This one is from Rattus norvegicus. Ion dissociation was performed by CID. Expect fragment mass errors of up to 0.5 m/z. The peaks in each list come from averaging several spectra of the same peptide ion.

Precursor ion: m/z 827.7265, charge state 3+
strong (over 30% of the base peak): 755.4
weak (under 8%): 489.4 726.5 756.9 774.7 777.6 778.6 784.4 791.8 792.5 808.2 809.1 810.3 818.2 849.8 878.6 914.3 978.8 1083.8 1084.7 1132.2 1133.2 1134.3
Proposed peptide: MSPPLEASDPYSNDPMRHPALR
How sure: strong, 90%
Modifications: none
Elemental formula: C106H165N31O34S2
Bonds covered: 3 of 21
Protein: Sulfite oxidase, mitochondrial (Suox, Q07116)
Residues: 167-188
Ion assignments: y20^3+ (755.4); y13^2+ (777.6); y19^2+ (1083.8); y20^2+ (1132.2)